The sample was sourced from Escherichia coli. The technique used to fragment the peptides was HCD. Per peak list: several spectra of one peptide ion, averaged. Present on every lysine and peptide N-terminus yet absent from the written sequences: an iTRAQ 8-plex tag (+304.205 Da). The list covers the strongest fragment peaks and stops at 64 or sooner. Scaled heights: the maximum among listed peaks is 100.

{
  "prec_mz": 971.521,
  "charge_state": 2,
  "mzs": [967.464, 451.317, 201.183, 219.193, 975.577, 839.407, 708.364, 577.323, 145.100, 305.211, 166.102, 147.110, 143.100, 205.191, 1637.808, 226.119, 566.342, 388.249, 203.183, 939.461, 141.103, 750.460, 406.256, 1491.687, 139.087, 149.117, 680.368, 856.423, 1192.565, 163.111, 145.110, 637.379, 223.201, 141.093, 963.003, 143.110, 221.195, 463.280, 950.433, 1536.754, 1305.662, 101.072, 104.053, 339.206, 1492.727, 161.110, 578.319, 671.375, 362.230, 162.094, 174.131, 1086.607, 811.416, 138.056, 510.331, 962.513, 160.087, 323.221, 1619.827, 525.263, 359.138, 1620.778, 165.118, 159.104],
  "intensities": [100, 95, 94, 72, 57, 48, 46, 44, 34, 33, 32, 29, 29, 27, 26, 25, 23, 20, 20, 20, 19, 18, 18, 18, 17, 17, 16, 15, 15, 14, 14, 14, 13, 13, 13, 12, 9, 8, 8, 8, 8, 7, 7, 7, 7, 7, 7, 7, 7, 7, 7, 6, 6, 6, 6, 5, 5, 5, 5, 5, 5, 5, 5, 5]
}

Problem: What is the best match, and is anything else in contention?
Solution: TGNMMQPQLADK
Est. probability: 0.99

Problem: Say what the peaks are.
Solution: 967.464: b6, 451.317: y1, 975.577: y6, 839.407: b5, 708.364: b4, 577.323: b3, 305.211: intact tag, 226.119: internal QP, 566.342: y2, 939.461: a6, 750.460: y4, 406.256: b1, 1491.687: b11, 680.368: a4, 1192.565: b8, 637.379: y3, 963.003: precursor-NH3^2, 463.280: b2, 950.433: b6-NH3, 1536.754: y11, 1305.662: b9, 101.072: immonium Q, 104.053: immonium M, 339.206: internal PQL, 578.319: b3 isotope, 1086.607: y7-NH3, 811.416: a5, 962.513: precursor-H2O^2, 525.263: internal PQLAD